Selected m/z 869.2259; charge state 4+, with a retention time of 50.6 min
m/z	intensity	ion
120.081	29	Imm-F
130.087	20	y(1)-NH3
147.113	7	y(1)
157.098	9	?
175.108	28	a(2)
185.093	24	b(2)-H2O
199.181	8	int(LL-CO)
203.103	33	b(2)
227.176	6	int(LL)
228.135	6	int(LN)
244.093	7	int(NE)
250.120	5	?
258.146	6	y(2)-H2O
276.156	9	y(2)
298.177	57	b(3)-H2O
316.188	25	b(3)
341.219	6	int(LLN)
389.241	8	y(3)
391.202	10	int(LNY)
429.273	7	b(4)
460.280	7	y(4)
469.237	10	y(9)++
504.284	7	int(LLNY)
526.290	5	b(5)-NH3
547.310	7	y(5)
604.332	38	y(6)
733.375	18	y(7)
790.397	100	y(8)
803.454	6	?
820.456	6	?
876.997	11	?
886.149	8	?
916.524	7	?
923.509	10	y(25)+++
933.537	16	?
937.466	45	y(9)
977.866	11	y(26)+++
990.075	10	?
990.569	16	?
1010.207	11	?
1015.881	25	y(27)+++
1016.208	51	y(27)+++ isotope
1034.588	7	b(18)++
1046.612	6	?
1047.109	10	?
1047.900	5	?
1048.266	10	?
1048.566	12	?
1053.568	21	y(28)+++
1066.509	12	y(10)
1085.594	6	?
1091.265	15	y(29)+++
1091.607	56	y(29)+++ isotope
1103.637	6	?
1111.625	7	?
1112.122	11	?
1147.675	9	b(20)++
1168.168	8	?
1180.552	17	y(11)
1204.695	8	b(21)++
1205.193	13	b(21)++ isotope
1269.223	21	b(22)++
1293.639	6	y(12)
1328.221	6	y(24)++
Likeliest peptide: TTLLNYILTEQHSKRVAVILNEFGEGSALEK - confident
Elemental formula: C155H253N41O49
Precursor error: +5.2 ppm
Intensity explained: 82%
Bond coverage: 19 of 30
Neutral mass: 3472.874 Da

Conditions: Species of origin: Homo sapiens. Protein digestion was performed with trypsin. Fragmentation technique: HCD.